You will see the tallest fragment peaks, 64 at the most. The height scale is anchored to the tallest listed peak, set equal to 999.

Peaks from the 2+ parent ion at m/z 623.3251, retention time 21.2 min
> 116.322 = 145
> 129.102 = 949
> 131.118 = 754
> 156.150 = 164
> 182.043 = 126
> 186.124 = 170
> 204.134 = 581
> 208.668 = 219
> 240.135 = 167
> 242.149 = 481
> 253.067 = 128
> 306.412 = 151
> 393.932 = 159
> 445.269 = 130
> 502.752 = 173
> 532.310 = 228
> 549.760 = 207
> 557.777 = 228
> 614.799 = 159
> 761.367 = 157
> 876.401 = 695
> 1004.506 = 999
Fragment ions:
- y2+, 204.134
- y4+, 445.269
- y5+, 532.310
- y7+, 761.367
- y8+, 876.401
- y9+, 1004.506
- y9++, 502.752
- b2+, 242.149
- y1-H2O+, 129.102
- y2-H2O+, 186.124
- y10-H2O++, 557.777
Possible peptides:
* LQKDNDSLQGK, 99%
PTMs: none
Molecular formula: C51H88N16O20
Precursor mass error: -0.3 ppm
Share of listed intensity explained: 67%
Bond coverage: 6 of 10
Protein's organism: Homo sapiens
Neutral mass: 1244.636 Da

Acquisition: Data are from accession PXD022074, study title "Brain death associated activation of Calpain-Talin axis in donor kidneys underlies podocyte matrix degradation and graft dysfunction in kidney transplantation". Sample from Homo sapiens. Conditions of this sample: run type: fraction series; material: kidney cortex biopsy, pooled; fraction: gel slice 07. Protease used: trypsin. Instrument used: Q Exactive HF.